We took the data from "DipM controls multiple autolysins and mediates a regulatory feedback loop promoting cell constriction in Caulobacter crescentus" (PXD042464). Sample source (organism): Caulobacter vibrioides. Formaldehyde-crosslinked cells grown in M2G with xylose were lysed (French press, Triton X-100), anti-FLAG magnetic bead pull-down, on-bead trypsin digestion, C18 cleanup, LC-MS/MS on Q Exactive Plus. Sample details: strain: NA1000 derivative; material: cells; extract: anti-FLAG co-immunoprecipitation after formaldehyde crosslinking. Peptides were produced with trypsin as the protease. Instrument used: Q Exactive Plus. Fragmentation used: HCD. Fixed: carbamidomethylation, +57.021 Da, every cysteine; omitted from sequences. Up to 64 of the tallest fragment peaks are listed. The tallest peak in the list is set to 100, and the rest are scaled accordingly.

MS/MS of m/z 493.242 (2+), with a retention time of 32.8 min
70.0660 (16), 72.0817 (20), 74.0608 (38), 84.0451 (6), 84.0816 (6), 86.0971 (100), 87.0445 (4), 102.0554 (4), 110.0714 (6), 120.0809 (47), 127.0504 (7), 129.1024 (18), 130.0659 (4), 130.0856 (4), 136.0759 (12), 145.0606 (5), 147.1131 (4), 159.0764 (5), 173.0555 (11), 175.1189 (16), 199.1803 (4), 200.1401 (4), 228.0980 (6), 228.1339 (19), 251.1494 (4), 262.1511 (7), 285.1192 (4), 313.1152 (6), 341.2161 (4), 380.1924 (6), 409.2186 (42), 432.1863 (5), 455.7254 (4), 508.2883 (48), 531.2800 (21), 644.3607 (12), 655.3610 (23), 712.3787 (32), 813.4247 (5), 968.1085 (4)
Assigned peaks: y1 = 175.1189, y2 = 262.1511, y3 = 409.2186, y4 = 508.2883, y5 = 655.3610, y6 = 712.3787, y7 = 813.4247, b2 = 173.0555, y8-H2O(2+) = 455.7254, b4-H2O = 313.1152, a2 = 145.0606, internal-TG = 159.0764, imm V = 72.0817, imm T = 74.0608, imm F = 120.0809
Proposed peptide: GDTGFVFSR, firm
Modified residues: none
Elemental formula: C44H64N12O14
Matched intensity: 52%
Cleavages seen: 7 of 8
Precursor neutral mass: 984.469 Da
Stretches of unproven order: G1-D2